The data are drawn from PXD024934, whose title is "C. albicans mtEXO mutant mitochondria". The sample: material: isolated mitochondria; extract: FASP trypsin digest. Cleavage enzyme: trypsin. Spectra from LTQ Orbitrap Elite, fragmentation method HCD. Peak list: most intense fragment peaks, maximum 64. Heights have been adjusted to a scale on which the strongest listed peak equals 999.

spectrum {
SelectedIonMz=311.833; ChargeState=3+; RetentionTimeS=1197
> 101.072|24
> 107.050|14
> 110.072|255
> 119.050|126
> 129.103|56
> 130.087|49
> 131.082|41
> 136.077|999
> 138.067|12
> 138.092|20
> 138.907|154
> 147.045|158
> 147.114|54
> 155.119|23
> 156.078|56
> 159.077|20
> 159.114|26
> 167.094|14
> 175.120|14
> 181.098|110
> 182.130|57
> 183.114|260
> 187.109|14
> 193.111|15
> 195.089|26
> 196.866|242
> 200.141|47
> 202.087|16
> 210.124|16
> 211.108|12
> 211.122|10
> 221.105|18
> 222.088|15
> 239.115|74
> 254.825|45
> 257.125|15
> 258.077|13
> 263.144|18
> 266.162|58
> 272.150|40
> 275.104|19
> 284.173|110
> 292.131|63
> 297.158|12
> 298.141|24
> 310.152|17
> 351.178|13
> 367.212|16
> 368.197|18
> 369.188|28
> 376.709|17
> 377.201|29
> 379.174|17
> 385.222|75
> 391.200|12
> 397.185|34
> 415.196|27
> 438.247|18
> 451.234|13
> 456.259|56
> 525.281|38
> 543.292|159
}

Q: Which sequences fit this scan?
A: YQVSATHK - very strong

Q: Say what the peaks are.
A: 136.077 [immonium Y]; 110.072 [immonium H]; 543.292 [y5]; 284.173 [y2]; 385.222 [y3]; 239.115 [internal TH]; 292.131 [b2]; 266.162 [y2-H2O]; 456.259 [y4]; 129.103 [y1-H2O]; 147.114 [y1]; 130.087 [y1-NH3]; 131.082 [internal SA-CO]; 272.150 [y5^2]; 525.281 [y5-H2O]; 397.185 [internal SATH]; 377.201 [y7-NH3^2]; 159.114 [internal VS-CO]; 101.072 [immonium Q]; 159.077 [internal SA]; 275.104 [b2-NH3]; 438.247 [y4-H2O]; 368.197 [y3-NH3]; 221.105 [internal TH-H2O]; 263.144 [y5-H2O^2]; 310.152 [internal ATH]; 376.709 [y7-H2O^2]; 367.212 [y3-H2O]; 187.109 [internal VS]; 391.200 [b3]; 211.122 [internal TH-CO]